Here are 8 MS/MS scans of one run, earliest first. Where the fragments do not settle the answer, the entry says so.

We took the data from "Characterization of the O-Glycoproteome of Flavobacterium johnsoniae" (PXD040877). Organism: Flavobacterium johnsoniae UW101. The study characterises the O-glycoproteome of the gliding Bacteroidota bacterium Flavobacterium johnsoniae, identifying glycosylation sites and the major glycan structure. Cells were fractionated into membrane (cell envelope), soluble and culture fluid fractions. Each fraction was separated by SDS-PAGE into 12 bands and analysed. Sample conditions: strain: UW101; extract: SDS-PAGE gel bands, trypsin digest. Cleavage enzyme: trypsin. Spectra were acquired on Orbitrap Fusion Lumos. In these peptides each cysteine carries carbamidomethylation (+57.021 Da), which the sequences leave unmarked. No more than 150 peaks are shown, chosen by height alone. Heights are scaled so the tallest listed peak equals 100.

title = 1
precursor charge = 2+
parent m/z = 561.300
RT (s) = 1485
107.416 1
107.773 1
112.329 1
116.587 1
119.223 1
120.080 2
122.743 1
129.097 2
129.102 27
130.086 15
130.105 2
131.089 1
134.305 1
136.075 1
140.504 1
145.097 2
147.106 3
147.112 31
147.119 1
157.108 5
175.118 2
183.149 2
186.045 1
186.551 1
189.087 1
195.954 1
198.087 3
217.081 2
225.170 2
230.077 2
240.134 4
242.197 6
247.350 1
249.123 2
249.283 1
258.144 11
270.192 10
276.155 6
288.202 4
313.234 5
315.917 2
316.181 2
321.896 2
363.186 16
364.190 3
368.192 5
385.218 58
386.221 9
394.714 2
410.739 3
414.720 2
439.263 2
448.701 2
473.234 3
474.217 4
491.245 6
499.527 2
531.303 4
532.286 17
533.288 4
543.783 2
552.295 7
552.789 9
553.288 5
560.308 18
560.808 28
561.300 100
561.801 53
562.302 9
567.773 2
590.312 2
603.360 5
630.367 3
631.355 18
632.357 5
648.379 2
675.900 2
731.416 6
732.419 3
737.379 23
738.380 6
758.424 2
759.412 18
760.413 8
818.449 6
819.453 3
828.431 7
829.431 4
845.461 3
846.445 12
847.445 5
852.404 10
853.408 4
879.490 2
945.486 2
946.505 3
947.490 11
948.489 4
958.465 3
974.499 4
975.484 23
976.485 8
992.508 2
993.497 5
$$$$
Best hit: RIN[+0.9840]FVQSEK
P(correct): 0.99
Not ruled out: -
Annotated peaks:
| m/z | ion |
|---|---|
| 561.300 | p^2 |
| 385.218 | b3 |
| 561.801 | p^2 M+1 |
| 147.112 | y1 |
| 129.102 | y1-H2O |
| 737.379 | y6 |
| 975.484 | b8 |
| 631.355 | b5 |
| 759.412 | b6 |
| 532.286 | b4 |
| 363.186 | y3 |
| 130.086 | y1-NH3 |
| 846.445 | b7 |
| 947.490 | a8 |
| 258.144 | y2-H2O |
| 852.404 | y7 |
| 270.192 | b2 |
| 386.221 | b3 M+1 |
| 562.302 | p^2 M+2 |
| 552.789 | p-NH3^2 |
| 760.413 | b6 M+1 |
| 976.485 | b8 M+1 |
| 828.431 | b7-H2O |
| 552.295 | p-H2O^2 |
| 491.245 | y4 |
| 242.197 | a2 |
| 731.416 | a6 |
| 276.155 | y2 |
| 738.380 | y6 M+1 |
| 818.449 | a7 |
| 603.360 | a5 |
| 847.445 | b7 M+1 |
| 553.288 | p-NH3^2 M+1 |
| 368.192 | b3-NH3 |
| 632.357 | b5 M+1 |
| 474.217 | y4-NH3 |
| 533.288 | b4 M+1 |
| 829.431 | b7-H2O M+1 |
| 853.408 | y7 M+1 |
| 948.489 | a8 M+1 |
| 473.234 | y4-H2O |
| 364.190 | y3 M+1 |
| 819.453 | a7 M+1 |
| 732.419 | a6 M+1 |
| 958.465 | b8-NH3 |
| 414.720 | b7-H2O^2 |
| 316.181 | b5^2 |
| 120.080 | imm. F |
| 130.105 | y1-H2O M+1 |
| 590.312 | y5 |
| 217.081 | SE internal |
| 189.087 | SE-CO internal |
| 131.089 | y1-NH3 M+1 |

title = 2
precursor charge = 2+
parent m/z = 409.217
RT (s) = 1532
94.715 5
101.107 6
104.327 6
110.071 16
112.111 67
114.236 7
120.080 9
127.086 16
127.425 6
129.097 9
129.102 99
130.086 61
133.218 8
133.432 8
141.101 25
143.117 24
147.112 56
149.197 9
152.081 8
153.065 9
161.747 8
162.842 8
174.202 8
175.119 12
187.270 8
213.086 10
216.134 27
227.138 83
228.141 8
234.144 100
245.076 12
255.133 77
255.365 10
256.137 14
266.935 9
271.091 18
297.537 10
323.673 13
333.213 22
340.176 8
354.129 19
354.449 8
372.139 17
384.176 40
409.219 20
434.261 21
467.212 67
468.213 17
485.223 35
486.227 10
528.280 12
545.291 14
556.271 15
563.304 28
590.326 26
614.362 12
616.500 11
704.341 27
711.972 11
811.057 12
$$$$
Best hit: [+26.0157]-LDETVSK
P(correct): 0.90
Not ruled out: -
Annotated peaks:
| m/z | ion |
|---|---|
| 234.144 | y2 |
| 129.102 | y1-H2O |
| 227.138 | a2 |
| 255.133 | b2 |
| 467.212 | b4-H2O |
| 112.111 | a1 |
| 130.086 | y1-NH3 |
| 147.112 | y1 |
| 384.176 | b3 |
| 485.223 | b4 |
| 563.304 | y5 |
| 216.134 | y2-H2O |
| 333.213 | y3 |
| 434.261 | y4 |
| 409.219 | p^2 |
| 468.213 | b4-H2O M+1 |
| 256.137 | b2 M+1 |
| 545.291 | y5-H2O |
| 245.076 | DE internal |
| 486.227 | b4 M+1 |
| 228.141 | a2 M+1 |
| 101.107 | imm. K |

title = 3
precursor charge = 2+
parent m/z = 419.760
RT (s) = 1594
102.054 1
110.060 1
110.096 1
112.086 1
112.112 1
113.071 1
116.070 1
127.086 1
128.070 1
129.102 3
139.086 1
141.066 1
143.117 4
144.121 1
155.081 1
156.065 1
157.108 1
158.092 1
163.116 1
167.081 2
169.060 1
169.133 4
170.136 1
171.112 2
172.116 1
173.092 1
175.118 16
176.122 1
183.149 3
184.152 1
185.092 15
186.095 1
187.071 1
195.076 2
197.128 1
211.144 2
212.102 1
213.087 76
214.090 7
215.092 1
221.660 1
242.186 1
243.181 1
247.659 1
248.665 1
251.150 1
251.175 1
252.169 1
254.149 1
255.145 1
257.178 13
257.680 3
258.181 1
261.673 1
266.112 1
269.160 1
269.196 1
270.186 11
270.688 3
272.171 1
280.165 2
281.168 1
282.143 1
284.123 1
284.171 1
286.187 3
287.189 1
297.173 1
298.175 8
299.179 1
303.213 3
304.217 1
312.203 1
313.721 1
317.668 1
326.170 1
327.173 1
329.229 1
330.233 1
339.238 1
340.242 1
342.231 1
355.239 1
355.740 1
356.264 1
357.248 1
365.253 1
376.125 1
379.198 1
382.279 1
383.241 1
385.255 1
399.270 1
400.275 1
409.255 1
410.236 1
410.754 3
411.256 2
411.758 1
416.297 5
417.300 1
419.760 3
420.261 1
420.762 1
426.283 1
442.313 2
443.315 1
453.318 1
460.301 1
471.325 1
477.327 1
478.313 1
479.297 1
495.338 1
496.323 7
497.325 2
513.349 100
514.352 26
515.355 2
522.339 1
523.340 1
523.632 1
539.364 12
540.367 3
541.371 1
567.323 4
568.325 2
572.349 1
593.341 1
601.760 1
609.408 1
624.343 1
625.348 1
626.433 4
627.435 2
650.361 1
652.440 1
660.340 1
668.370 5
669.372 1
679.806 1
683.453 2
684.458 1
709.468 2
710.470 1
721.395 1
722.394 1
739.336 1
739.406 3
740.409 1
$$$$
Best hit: [+26.0157]-EGIPLKR
P(correct): 0.85
Not ruled out: other, probability 0.15
Annotated peaks:
| m/z | ion |
|---|---|
| 513.349 | y4 |
| 213.087 | b2 |
| 514.352 | y4 M+1 |
| 175.118 | y1 |
| 185.092 | a2 |
| 257.178 | y4^2 |
| 298.175 | a3 |
| 496.323 | y4-NH3 |
| 214.090 | b2 M+1 |
| 416.297 | y3 |
| 626.433 | y5 |
| 143.117 | GI-CO internal |
| 410.754 | p-H2O^2 |
| 419.760 | p^2 |
| 303.213 | y2 |
| 286.187 | y2-NH3 |
| 257.680 | y4^2 M+1 |
| 183.149 | IP-CO internal |
| 171.112 | GI internal |
| 411.256 | p-H2O^2 M+1 |
| 515.355 | y4 M+2 |
| 211.144 | IP internal |
| 497.325 | y4-NH3 M+1 |
| 683.453 | y6 |
| 627.435 | y5 M+1 |
| 195.076 | b2-H2O |
| 420.261 | p^2 M+1 |
| 339.238 | PLK internal |
| 495.338 | y4-H2O |
| 399.270 | y3-NH3 |
| 299.179 | a3 M+1 |
| 326.170 | b3 |
| 128.070 | a1 |
| 186.095 | a2 M+1 |
| 417.300 | y3 M+1 |
| 102.054 | imm. E |
| 242.186 | LK internal |
| 176.122 | y1 M+1 |
| 158.092 | y1-NH3 |
| 684.458 | y6 M+1 |
| 156.065 | b1 |
| 157.108 | y1-H2O |
| 411.758 | p-H2O^2 M+2 |
| 112.086 | imm. R-NH3 |
| 420.762 | p^2 M+2 |
| 340.242 | PLK internal M+1 |
| 287.189 | y2-NH3 M+1 |
| 258.181 | y4^2 M+2 |
| 215.092 | b2 M+2 |
| 609.408 | y5-NH3 |
| 184.152 | IP-CO internal M+1 |
| 342.231 | y6^2 |
| 400.275 | y3-NH3 M+1 |
| 144.121 | GI-CO internal M+1 |
| 313.721 | y5^2 |
| 304.217 | y2 M+1 |
| 248.665 | y4-NH3^2 |
| 327.173 | b3 M+1 |
| 172.116 | GI internal M+1 |

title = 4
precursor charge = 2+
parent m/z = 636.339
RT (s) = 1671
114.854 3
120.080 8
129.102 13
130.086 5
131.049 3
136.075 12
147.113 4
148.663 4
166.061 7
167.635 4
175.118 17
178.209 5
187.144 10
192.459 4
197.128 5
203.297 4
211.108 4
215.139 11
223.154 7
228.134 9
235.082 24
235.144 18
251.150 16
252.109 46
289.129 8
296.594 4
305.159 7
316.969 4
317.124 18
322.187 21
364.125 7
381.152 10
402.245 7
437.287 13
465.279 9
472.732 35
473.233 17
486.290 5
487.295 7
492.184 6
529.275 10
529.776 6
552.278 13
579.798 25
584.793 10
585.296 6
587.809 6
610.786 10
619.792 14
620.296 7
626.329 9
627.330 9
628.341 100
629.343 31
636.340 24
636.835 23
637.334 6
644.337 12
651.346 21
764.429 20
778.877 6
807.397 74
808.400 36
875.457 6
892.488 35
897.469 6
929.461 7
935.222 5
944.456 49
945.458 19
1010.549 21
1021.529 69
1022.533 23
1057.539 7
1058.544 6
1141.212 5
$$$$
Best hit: ITIHYP[+15.9949]EQVR
P(correct): 0.45
Not ruled out: other, probability 0.55
Annotated peaks:
| m/z | ion |
|---|---|
| 628.341 | b5 |
| 807.397 | y6 |
| 944.456 | y7 |
| 808.400 | y6 M+1 |
| 472.732 | y7^2 |
| 629.343 | b5 M+1 |
| 579.798 | y9^2 |
| 636.340 | p^2 |
| 945.458 | y7 M+1 |
| 473.233 | y7^2 M+1 |
| 175.118 | y1 |
| 251.150 | IH internal |
| 437.287 | a4 |
| 136.075 | imm. Y |
| 644.337 | y5 |
| 215.139 | b2 |
| 187.144 | a2 |
| 529.275 | y8^2 |
| 465.279 | b4 |
| 228.134 | QV internal |
| 626.329 | y5-H2O |
| 1057.539 | y8 |
| 402.245 | y3 |
| 223.154 | IH-CO internal |
| 1058.544 | y8 M+1 |
| 529.776 | y8^2 M+1 |
| 197.128 | b2-H2O |

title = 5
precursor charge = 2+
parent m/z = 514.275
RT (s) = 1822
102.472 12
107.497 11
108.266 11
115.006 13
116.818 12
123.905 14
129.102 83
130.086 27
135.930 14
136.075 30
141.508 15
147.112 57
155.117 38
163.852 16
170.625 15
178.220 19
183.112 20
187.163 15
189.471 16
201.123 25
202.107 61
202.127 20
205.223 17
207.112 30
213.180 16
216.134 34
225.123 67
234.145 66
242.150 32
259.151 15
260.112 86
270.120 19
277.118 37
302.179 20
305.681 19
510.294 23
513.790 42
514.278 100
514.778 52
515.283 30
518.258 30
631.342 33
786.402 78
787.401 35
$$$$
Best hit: [+26.0157]-SKFELYSK
P(correct): 0.85
Not ruled out: other, probability 0.15
Annotated peaks:
| m/z | ion |
|---|---|
| 514.278 | p^2 |
| 129.102 | y1-H2O |
| 786.402 | y6 |
| 225.123 | b2-NH3 |
| 234.145 | y2 |
| 147.112 | y1 |
| 514.778 | p^2 M+1 |
| 277.118 | FE internal |
| 787.401 | y6 M+1 |
| 216.134 | y2-H2O |
| 631.342 | b5 |
| 242.150 | b2 |
| 515.283 | p^2 M+2 |
| 136.075 | imm. Y |
| 518.258 | b4 |
| 130.086 | y1-NH3 |
| 510.294 | y4 |

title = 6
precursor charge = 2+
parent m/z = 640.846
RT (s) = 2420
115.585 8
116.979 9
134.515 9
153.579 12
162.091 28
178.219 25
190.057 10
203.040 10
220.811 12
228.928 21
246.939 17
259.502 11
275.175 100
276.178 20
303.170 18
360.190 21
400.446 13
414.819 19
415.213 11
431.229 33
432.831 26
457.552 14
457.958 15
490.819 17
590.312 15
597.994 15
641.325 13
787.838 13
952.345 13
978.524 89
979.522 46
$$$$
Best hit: [+26.0157]-LYGALFGKEEK
P(correct): 0.35
Not ruled out: other, probability 0.65
Annotated peaks:
| m/z | ion |
|---|---|
| 275.175 | a2 |
| 978.524 | y9 |
| 979.522 | y9 M+1 |
| 431.229 | b4 |
| 360.190 | b3 |
| 276.178 | a2 M+1 |
| 303.170 | b2 |
| 590.312 | y5 |

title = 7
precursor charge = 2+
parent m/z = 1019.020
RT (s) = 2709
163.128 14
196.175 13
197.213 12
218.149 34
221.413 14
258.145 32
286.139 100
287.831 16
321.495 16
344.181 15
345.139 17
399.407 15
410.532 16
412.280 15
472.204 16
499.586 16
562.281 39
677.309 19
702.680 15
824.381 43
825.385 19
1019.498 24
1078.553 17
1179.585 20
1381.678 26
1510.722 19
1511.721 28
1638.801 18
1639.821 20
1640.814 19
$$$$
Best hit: GDIIKETTLEIFN[+0.9840]TQDAK
P(correct): 0.98
Not ruled out: -
Annotated peaks:
| m/z | ion |
|---|---|
| 286.139 | b3 |
| 824.381 | y7 |
| 562.281 | y5 |
| 218.149 | y2 |
| 258.145 | a3 |
| 1511.721 | y13 M+1 |
| 1381.678 | y12 |
| 1179.585 | y10 |
| 825.385 | y7 M+1 |
| 1510.722 | y13 |
| 677.309 | y6 |
| 345.139 | N[+0.9840]TQ internal |
| 344.181 | TLE internal |

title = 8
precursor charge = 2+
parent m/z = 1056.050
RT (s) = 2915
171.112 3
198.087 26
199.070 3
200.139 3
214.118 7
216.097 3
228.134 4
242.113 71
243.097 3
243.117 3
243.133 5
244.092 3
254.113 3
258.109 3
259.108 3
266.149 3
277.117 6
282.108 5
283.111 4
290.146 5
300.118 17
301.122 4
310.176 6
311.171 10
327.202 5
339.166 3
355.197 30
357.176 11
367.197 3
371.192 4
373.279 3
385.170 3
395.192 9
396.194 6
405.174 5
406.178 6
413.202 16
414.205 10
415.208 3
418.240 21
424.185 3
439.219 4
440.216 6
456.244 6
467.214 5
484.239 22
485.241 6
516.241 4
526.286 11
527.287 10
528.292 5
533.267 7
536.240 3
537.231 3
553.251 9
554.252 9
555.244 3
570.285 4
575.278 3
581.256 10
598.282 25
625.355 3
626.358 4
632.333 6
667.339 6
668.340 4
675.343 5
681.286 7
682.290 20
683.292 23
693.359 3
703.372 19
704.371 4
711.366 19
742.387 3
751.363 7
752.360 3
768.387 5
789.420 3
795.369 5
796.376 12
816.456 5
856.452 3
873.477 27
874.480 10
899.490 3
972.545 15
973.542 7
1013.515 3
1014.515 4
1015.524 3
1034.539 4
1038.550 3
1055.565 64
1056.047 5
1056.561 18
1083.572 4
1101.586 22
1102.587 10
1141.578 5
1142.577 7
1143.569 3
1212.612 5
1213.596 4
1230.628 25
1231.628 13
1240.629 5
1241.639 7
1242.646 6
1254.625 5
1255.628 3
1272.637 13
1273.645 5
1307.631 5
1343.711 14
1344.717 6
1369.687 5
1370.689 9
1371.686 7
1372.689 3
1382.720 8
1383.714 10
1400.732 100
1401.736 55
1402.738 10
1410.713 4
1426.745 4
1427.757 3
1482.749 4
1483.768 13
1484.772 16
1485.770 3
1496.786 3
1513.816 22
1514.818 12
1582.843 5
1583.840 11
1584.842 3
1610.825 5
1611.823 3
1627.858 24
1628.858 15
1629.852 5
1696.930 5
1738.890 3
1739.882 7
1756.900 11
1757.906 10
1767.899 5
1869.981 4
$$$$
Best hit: [+26.0157]-TNIENIGLEEVGIAVDRDK
P(correct): 0.85
Not ruled out: other, probability 0.15
Annotated peaks:
| m/z | ion |
|---|---|
| 1400.732 | y13 |
| 242.113 | b2 |
| 1401.736 | y13 M+1 |
| 355.197 | b3 |
| 873.477 | y8 |
| 1230.628 | y11 |
| 598.282 | b5 |
| 1627.858 | y15 |
| 484.239 | b4 |
| 1101.586 | y10 |
| 1513.816 | y14 |
| 418.240 | y3 |
| 711.366 | b6 |
| 703.372 | y6 |
| 1628.858 | y15 M+1 |
| 972.545 | y9 |
| 1343.711 | y12 |
| 1231.628 | y11 M+1 |
| 1514.818 | y14 M+1 |
| 1756.900 | y16 |
| 357.176 | NIE internal |
| 1402.738 | y13 M+2 |
| 1757.906 | y16 M+1 |
| 581.256 | b5-NH3 |
| 1383.714 | y13-NH3 |
| 1102.587 | y10 M+1 |
| 874.480 | y8 M+1 |
| 1382.720 | y13-H2O |
| 533.267 | y4 |
| 1739.882 | y16-NH3 |
| 973.542 | y9 M+1 |
| 214.118 | a2 |
| 751.363 | b7-NH3 |
| 456.244 | a4 |
| 632.333 | y5 |
| 485.241 | b4 M+1 |
| 1344.717 | y12 M+1 |
| 1056.047 | p^2 |
| 327.202 | a3 |
| 1212.612 | y11-H2O |
| 1629.852 | y15 M+2 |
| 243.133 | IE internal |
| 768.387 | b7 |
| 816.456 | y7 |
| 467.214 | b4-NH3 |
| 1610.825 | y15-NH3 |
| 1869.981 | y17 |
| 228.134 | NI internal |
| 704.371 | y6 M+1 |
| 1213.596 | y11-NH3 |
| 570.285 | a5 |
| 516.241 | y4-NH3 |
| 1083.572 | y10-H2O |
| 856.452 | y8-NH3 |
| 244.092 | EN internal |
| 752.360 | b7-NH3 M+1 |
| 1738.890 | y16-H2O |
| 1611.823 | y15-NH3 M+1 |
| 243.117 | b2 M+1 |
| 216.097 | EN-CO internal |
| 693.359 | b6-H2O |
| 1496.786 | y14-NH3 |
| 171.112 | IG internal |
| 200.139 | NI-CO internal |
| 339.166 | NIE-H2O internal |